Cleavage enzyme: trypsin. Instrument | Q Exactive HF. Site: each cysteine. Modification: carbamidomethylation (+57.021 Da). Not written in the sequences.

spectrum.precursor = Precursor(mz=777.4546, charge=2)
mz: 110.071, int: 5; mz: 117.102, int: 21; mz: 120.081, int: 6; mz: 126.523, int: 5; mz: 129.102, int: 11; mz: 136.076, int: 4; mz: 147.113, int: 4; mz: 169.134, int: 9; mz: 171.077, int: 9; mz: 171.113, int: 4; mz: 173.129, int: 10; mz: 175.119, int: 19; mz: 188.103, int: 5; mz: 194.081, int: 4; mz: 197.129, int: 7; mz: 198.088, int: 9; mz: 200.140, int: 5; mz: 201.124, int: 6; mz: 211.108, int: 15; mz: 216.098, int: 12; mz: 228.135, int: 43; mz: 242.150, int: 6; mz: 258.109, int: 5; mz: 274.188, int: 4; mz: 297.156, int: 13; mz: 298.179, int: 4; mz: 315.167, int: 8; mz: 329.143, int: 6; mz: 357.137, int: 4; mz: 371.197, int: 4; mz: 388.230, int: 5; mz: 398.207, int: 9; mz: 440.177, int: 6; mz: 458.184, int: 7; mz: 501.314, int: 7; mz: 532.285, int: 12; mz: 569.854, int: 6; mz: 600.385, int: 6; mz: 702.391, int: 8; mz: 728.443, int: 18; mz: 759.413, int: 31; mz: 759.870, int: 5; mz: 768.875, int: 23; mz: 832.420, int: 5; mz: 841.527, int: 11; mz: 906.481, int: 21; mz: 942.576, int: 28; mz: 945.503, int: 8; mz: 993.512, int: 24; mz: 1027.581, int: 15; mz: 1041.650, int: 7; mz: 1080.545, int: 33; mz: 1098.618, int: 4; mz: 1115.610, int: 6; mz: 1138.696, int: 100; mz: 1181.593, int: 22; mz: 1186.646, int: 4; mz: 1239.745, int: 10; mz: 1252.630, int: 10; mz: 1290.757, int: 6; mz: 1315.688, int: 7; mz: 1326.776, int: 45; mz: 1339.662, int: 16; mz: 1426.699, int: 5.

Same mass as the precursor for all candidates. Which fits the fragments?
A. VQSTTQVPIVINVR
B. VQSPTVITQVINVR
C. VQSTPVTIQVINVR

C

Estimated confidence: 99%
Ion assignments: internal PV-CO (169.13), internal VT-CO (173.13), y1 (175.12), internal QS-CO (188.10), internal PV (197.13), internal QS-H2O (198.09), a2 (200.14), internal VT (201.12), b2-NH3 (211.11), internal QS (216.10), b2 (228.14), internal IQ (242.15), y2 (274.19), b3-H2O (297.16), internal TPV (298.18), b3 (315.17), y3 (388.23), b4-H2O (398.21), y4 (501.31), y10(2+) (569.85), y5 (600.39), y6 (728.44), y7 (841.53), y8 (942.58), y9 (1041.65), y10 (1138.70), y11 (1239.75), y12 (1326.78)